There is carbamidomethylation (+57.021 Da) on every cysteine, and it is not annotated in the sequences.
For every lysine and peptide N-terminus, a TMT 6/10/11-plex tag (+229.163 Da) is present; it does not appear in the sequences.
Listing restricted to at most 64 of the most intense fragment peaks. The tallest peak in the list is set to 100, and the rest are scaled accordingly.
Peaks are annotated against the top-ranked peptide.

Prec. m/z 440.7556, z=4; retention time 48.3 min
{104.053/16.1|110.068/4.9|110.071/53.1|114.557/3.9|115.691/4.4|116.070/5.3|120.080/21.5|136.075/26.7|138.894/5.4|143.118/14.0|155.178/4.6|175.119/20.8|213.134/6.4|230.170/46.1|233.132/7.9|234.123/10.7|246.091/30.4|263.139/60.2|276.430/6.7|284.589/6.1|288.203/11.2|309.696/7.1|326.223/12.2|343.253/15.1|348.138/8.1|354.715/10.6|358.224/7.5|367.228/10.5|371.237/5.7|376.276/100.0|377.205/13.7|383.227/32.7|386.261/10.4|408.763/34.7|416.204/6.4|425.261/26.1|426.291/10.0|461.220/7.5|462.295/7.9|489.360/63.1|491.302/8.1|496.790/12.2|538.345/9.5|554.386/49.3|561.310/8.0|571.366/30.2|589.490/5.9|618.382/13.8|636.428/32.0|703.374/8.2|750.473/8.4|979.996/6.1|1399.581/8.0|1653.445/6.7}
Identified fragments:
y1: 175.119
y2: 288.203
y3: 425.261
y3++: 213.134
y4: 538.345
b1: 343.253
b3: 571.366
b4++: 354.715
b5++: 383.227
b7++: 496.790
b8++: 561.310
Imm-H: 110.071
cleaved tag: 230.170
Top hit: LVEHGLNETIHIR
How sure: 0.99
Mods: only the fixed ones; Molecular formula: C75[13C]4H131N22[15N]O22; Calculated monoisotopic mass: 1758.9944 Da; Bond coverage: 10 of 12; Source protein: Nucleoporin 54 (NUP54, A0ABI7YRS0); Position in protein: 545-557; Residues the ladder does not order: V2-E3, L6-N7

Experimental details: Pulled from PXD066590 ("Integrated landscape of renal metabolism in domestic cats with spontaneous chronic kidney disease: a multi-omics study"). The biological material was derived from Felis catus. Enzyme: trypsin. Acquired on Orbitrap Fusion Lumos.